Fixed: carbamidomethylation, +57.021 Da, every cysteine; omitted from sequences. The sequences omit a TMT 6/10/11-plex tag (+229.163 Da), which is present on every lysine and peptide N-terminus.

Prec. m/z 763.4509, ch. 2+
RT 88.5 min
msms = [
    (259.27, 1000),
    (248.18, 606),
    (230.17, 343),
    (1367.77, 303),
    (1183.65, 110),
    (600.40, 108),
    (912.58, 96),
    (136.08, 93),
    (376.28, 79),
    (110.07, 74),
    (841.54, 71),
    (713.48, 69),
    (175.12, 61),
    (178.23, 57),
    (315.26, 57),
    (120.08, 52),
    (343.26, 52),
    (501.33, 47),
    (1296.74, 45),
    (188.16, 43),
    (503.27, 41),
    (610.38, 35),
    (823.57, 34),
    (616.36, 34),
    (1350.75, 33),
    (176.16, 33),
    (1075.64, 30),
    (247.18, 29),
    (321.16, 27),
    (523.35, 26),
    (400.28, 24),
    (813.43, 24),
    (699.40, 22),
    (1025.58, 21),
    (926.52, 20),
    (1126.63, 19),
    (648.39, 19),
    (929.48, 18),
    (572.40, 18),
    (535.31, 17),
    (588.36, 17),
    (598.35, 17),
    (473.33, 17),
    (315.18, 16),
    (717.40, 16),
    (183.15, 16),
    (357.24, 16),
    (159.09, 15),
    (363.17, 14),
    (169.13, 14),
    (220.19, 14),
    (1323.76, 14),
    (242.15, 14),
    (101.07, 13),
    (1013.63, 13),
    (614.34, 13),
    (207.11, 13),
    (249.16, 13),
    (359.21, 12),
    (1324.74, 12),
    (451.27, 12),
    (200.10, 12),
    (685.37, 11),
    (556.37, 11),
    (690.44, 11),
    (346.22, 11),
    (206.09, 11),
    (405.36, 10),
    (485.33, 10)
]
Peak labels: 175.12 is y1; 451.27 is y3; 614.34 is y4; 685.37 is y5; 813.43 is y6; 926.52 is y7; 1025.58 is y8; 1126.63 is y9; 1183.65 is y10; 343.26 is b1; 400.28 is b2; 501.33 is b3; 600.40 is b4; 713.48 is b5; 841.54 is b6; 912.58 is b7; 1075.64 is b8; 321.16 is y2-NH3; 315.26 is a1; 473.33 is a3; 572.40 is a4; 363.17 is internal QAY; 101.07 is imm(Q); 136.08 is imm(Y); 230.17 is intact tag
Hits:
- LGTVIQAYLYR - almost certain
PTMs: only the fixed ones | Elemental formula: C69[13C]4H117N16[15N]O18 | Calculated mass: 1524.8867 Da | Share of listed intensity explained: 32% | Backbone bonds with an ion: 9 of 10 | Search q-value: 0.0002 | Order not fixed by the main ion series: L9-Y10

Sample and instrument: Species: Bacillus subtilis PY79. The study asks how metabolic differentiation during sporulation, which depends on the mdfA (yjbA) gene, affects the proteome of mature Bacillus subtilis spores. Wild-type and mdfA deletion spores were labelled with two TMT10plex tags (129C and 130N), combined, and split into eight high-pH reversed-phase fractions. The sample: strain: PY79; material: mature spores; extract: high pH reversed-phase peptide fraction; fraction: 8. The protein sample was treated with trypsin for digestion. Instrument of acquisition: Orbitrap Fusion.